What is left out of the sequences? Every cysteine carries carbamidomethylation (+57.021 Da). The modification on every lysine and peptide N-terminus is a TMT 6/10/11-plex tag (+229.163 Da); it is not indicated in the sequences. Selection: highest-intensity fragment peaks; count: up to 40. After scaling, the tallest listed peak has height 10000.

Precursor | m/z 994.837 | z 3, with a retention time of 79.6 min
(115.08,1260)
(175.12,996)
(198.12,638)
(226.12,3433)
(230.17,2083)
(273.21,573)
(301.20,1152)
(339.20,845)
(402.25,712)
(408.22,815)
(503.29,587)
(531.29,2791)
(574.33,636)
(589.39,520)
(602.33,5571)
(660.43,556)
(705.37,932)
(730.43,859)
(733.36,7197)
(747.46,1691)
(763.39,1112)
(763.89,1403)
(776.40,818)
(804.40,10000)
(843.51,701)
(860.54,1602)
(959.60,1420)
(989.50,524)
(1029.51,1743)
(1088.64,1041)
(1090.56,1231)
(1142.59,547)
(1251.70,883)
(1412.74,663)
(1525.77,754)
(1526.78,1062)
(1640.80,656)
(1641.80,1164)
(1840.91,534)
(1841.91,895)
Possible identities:
1. ATEAMAPQLSLDNCYEVLSAGKR, probability 99%
Mods: only the fixed ones; Chemical formula: C122[13C]8H214N32[15N]2O41S2; Share of listed intensity explained: 93%; Cleavages seen: 18 of 22; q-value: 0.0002; Organism: Mus musculus; Precursor neutral mass: 2981.489 Da; Order taken from the database: P7-Q8, S10-L11, N13-C14, G21-K22
Interpreted peaks: 804.40 is b6, 733.36 is b5, 602.33 is b4, 226.12 is internal PQ, 531.29 is b3, 230.17 is intact tag, 1029.51 is b8, 747.46 is y5, 860.54 is y6, 959.60 is y7, 763.89 is y11²⁺+i, 1641.80 is y12+i, 301.20 is b1, 763.39 is y11²⁺, 1526.78 is y11+i, 1088.64 is y8, 175.12 is y1, 705.37 is a5, 1841.91 is y14+i, 1251.70 is y9, 730.43 is y5-NH3, 339.20 is internal PQL, 776.40 is a6, 1525.77 is y11, 402.25 is b2, 843.51 is y6-NH3, 1640.80 is y12, 198.12 is internal PQ-CO, 574.33 is a4, 503.29 is a3, 273.21 is a1, 660.43 is y4, 1142.59 is b9, 1840.91 is y14, 589.39 is y3

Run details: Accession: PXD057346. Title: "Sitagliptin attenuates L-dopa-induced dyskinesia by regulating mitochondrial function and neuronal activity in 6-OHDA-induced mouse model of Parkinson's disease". Sample organism: Mus musculus. Conditions of this sample: run type: fraction series; material: striatum; mixed conditions: vehicle + L-dopa and sitagliptin + L-dopa; fraction: fraction 05. The protein sample was treated with trypsin for digestion. Spectra were acquired by HCD fragmentation; the instrument was Orbitrap Exploris 240.